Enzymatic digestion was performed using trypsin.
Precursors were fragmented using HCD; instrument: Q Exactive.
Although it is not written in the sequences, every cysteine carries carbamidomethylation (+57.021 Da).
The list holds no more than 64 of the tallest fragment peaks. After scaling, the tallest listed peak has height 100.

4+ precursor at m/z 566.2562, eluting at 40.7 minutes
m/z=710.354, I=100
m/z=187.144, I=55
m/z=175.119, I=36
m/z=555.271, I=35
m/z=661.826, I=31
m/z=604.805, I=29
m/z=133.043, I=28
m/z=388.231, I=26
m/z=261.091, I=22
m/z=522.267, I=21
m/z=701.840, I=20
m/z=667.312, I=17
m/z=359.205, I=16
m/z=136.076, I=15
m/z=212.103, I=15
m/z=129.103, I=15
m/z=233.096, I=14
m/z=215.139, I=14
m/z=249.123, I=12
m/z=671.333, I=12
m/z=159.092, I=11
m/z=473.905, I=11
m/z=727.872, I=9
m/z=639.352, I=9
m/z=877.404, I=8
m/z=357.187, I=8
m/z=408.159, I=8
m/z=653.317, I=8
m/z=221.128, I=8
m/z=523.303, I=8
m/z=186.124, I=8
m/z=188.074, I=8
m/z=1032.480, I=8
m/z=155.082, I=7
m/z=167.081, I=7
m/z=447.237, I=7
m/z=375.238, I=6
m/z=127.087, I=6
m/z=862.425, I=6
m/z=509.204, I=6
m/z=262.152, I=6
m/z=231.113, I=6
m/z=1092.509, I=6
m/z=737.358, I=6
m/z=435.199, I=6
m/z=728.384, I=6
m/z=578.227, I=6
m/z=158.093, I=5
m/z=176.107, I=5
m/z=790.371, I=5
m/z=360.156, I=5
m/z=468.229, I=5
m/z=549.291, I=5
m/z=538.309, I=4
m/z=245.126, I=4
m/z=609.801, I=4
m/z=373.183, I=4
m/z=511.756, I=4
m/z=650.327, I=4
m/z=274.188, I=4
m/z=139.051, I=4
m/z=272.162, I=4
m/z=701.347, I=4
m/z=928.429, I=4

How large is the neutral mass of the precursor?
2260.996 Da. Working: subtract the proton mass 1.00728 from the m/z, then multiply by 4.

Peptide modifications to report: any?
No modifications to list.

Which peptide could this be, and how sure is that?
MEFTSSCPNVSERSFDNVR - 99%

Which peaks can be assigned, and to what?
710.354 y12++, 175.119 y1, 555.271 y9++, 661.826 y11++, 604.805 y10++, 133.043 Imm-C(cam), 388.231 y3, 261.091 b2, 701.840 y12-NH3++, 212.103 PN internal, 233.096 a2, 249.123 FT internal, 473.905 y12+++, 877.404 y15++, 408.159 b3, 653.317 y11-NH3++, 221.128 FT-CO internal, 447.237 y7++, 509.204 b4, 231.113 FT-H2O internal, 1092.509 y9-NH3, 737.358 y6, 578.227 b5-H2O, 158.093 y1-NH3, 790.371 y13++, 373.183 SER internal, 511.756 y8++, 650.327 y5, 274.188 y2, 701.347 y12-H2O++